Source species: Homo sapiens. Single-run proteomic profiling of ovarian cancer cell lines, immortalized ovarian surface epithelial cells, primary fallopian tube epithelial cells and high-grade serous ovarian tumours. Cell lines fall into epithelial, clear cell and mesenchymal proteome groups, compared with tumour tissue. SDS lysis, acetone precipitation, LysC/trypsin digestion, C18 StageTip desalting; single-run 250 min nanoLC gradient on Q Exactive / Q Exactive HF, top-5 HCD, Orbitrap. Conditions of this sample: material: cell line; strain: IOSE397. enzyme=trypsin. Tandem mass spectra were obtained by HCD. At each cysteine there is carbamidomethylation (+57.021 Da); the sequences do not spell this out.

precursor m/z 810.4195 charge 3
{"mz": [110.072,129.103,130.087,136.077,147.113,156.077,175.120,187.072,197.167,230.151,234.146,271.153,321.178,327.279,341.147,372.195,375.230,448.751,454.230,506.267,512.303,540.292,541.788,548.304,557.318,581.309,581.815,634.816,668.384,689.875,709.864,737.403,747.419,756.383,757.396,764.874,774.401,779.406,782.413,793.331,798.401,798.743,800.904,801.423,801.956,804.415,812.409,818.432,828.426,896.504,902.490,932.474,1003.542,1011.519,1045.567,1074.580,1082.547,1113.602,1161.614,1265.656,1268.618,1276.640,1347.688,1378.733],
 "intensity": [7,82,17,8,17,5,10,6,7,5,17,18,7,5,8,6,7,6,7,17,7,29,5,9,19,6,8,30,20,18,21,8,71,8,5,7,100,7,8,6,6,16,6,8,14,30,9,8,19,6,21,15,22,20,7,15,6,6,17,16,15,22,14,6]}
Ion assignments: [(147.11, "y1"), (234.15, "y2"), (321.18, "y3"), (548.30, "y5"), (774.40, "y7"), (902.49, "y8"), (1003.54, "y9"), (1074.58, "y10"), (1161.61, "y11"), (581.31, "y11++"), (1276.64, "y12"), (1347.69, "y13"), (709.86, "y14++"), (271.15, "b2"), (136.08, "b2++"), (372.20, "b3"), (540.29, "b5"), (668.38, "b6"), (896.50, "b8"), (448.75, "b8++"), (1011.52, "b9"), (506.27, "b9++"), (1082.55, "b10"), (541.79, "b10++"), (1268.62, "b12"), (634.82, "b12++"), (828.43, "b16++"), (129.10, "y1-H2O"), (130.09, "y1-NH3"), (756.38, "y7-H2O"), (375.23, "b7-H2O++"), (932.47, "b18-H2O++"), (804.42, "p-H2O+++"), (187.07, "internal DA"), (230.15, "internal TK"), (341.15, "internal PEN"), (454.23, "internal PENL"), (581.82, "y11++ 13C")]
Assignment: NRTPAKVEDAADSATKPENLSSK
How sure: 99%
Could also be: none
Mods: none
Chemical formula: C100H169N31O39
Monoisotopic mass: 2428.2194 Da
Explained intensity: 70%
Protein: Proliferation marker protein Ki-67 (MKI67, P46013)
Location: 399-421
Observed mass: 2428.237 Da
Order not fixed by the main ion series: N1-R2, P4-A5, V7-E8, P17-E18, N19-L20